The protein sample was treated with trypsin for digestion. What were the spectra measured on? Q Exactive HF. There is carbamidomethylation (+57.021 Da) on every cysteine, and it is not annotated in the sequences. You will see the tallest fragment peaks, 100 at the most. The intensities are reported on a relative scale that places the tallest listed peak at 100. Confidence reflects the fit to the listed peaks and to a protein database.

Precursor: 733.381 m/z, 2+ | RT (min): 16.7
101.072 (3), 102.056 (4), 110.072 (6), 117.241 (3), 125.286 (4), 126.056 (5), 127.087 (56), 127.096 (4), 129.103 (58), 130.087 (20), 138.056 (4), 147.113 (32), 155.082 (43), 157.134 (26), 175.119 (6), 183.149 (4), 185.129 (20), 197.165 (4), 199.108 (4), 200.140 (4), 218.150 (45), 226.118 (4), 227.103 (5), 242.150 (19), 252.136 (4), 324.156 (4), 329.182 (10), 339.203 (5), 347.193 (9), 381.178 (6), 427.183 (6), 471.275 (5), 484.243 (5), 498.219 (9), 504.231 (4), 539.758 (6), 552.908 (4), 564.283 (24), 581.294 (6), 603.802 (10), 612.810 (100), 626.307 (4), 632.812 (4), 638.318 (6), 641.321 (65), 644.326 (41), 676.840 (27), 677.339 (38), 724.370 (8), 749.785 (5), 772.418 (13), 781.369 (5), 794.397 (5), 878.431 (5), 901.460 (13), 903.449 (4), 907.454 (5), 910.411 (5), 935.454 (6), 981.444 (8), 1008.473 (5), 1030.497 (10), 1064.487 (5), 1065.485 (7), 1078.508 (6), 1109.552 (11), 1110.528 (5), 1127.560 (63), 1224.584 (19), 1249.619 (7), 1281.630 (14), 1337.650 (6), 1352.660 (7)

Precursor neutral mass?
Neutral mass = 2 × (m/z − 1.00728) = 1464.747 Da.

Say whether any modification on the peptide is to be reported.
None to report.

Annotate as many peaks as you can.
  102.056 imm(E)
  127.087 internal GP-28
  129.103 y1-18
  130.087 y1-17
  147.113 y1
  155.082 internal GP
  157.134 a2
  185.129 b2
  199.108 internal PE-28
  200.140 y2-18
  218.150 y2
  226.118 internal AGP
  227.103 internal PE
  242.150 b3
  252.136 internal GPP
  324.156 internal PPE
  329.182 y3-18
  339.203 b4
  347.193 y3
  381.178 internal GPPE
  427.183 internal PAEE
  484.243 internal PEEK
  498.219 internal PAEEA
  564.283 y10^2
  581.294 internal PPEEK
  603.802 y11-18^2
  612.810 y11^2
  632.812 y12-17^2
  641.321 y12^2
  644.326 y6
  676.840 y13^2
  677.339 y13^2 iso1
  724.370 precursor-18^2
  772.418 y7
  901.460 y8
  1030.497 y9
  1109.552 y10-18
  1110.528 y10-17
  1127.560 y10
  1281.630 y12
  1352.660 y13

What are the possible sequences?
IAGPPEEKPAEEAK, probability 99%

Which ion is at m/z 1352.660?
The m/z 1352.660 peak is y13, meaning the last 13 residues (AGPPEEKPAEEAK), charge 1+.

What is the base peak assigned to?
Ion y11^2 is the peak at m/z 612.810: the last 11 residues (PPEEKPAEEAK), charge 2+.

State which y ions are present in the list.
y1, y2, y3, y6, y7, y8, y9, y10, y11, y12 and y13.